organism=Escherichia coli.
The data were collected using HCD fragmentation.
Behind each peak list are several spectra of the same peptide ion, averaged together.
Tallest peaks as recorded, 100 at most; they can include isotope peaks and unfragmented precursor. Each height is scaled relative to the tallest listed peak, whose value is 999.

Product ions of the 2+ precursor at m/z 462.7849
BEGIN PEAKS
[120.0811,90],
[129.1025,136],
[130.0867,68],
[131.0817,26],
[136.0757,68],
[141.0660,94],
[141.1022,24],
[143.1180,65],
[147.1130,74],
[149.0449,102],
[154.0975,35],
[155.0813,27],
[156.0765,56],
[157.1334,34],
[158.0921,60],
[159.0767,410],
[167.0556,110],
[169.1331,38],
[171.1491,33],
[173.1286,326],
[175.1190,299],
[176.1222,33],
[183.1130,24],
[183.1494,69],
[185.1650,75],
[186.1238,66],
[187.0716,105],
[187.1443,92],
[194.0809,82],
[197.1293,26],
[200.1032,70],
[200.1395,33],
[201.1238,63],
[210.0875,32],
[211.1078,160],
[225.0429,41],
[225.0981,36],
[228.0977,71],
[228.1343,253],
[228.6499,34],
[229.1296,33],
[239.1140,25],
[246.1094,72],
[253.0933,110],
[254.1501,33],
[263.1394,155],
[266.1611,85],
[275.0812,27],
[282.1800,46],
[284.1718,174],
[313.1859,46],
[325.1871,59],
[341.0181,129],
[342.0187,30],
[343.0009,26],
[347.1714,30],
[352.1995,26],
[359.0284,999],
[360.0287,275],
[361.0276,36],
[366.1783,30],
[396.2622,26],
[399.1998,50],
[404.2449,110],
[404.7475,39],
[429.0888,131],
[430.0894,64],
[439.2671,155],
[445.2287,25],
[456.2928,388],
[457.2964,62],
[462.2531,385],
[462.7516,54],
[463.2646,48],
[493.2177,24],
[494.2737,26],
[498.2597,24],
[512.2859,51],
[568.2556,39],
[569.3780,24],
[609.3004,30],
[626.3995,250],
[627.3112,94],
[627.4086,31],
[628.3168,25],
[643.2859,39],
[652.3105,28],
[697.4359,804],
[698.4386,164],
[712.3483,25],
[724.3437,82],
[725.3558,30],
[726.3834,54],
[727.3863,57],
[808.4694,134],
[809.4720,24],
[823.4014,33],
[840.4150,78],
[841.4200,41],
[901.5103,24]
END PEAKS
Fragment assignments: 175.1190 = y1 +R, 456.2928 = y4 +PLA, 228.6499 = y4²⁺, 569.3780 = y5 +I, 626.3995 = y6 +G, 697.4359 = y7 +A, 228.1343 = b2 +VQ, 158.0921 = y1-NH3, 229.1296 = y2-NH3, 439.2671 = y4-NH3, 808.4694 = y8-NH3, 211.1078 = b2-NH3, 200.1395 = a2, 282.1800 = int(PLA), 176.1222 = y1+i, 457.2964 = y4+i, 627.4086 = y6+i, 698.4386 = y7+i, 809.4720 = y8-NH3+i
What it could be:
1. VQAGIPLAR | 0.99
PTMs: none
Intensity explained: 31%
Bonds covered: 5 of 8
Protein match: Isoaspartyl dipeptidase (iadA, P39377)